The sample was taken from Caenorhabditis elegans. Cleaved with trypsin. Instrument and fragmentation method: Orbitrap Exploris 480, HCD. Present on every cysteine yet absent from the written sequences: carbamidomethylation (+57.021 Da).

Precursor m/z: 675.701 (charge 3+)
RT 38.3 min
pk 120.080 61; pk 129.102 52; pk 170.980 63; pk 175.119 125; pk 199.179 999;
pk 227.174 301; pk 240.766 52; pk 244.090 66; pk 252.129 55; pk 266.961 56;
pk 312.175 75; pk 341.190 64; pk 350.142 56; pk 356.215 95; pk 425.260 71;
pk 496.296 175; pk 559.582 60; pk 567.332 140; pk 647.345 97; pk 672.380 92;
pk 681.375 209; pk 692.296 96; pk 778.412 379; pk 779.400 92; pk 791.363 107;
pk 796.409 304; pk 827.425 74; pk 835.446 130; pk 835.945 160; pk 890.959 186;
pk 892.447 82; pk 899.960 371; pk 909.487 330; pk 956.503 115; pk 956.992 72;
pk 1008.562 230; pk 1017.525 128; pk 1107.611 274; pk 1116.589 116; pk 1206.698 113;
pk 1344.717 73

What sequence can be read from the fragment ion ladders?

Neutral mass 2024.081 Da (precursor m/z 675.701, 3+).

The y ladder begins at 19.018 (water plus a proton) and is read from the C-terminus:
y1 175.119: +156.101 = R
y2 312.175: +137.056 = H
y3 425.260: +113.085 = L/I
y4 496.296: +71.036 = A
y5 567.332: +71.036 = A
y6 681.375: +114.043 = N
y7 796.409: +115.034 = D
y8 909.487: +113.078 = L/I
y9 1008.562: +99.075 = V
y10 1107.611: +99.049 = V
y11 1206.698: +99.087 = V
Delta (MH+ - last y): 818.39 = a gap (residues unknown)

b series, read from the N-terminus, beginning at a proton (1.007):
b2 227.174: +226.167 = possibly L/I + L/I
b3 356.215: +129.041 = E
b? 1017.525: +661.310 = a gap (residues unknown)
b? 1116.589: +99.064 = V
b? 1344.717: +228.128 = a mass that would fit D + L/I, or E + V

The complement of y 1206.698 lies 463.18 from b 356.215: a gap (residues unknown)

These steps get as far as <gap 226.167>E<gap 463.18>VVVLDNAALHR, leaving the gaps open. I and L are not distinguished.

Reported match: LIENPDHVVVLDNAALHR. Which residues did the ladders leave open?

226.167: LI, 226.168 by calculation
463.18: NPDH, 463.182 by calculation
Peptide mass: 2024.080 Da (calculated).

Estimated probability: 0.99
Peaks accounted for: 175.119 -> y1, 199.179 -> a2, 227.174 -> b2, 244.090 -> int(EN), 312.175 -> y2, 341.190 -> y6^2+, 350.142 -> int(PDH), 356.215 -> b3, 425.260 -> y3, 496.296 -> y4, 567.332 -> y5, 647.345 -> int(PDHVVV), 672.380 -> y12^2+, 681.375 -> y6, 778.412 -> y14^2+, 796.409 -> y7, 835.446 -> y15^2+, 835.945 -> y15^2+ isotope, 890.959 -> y16-H2O^2+, 892.447 -> y8-NH3, 899.960 -> y16^2+, 909.487 -> y8, 956.503 -> y17^2+, 1008.562 -> y9, 1017.525 -> b9, 1107.611 -> y10, 1116.589 -> b10, 1206.698 -> y11, 1344.717 -> b12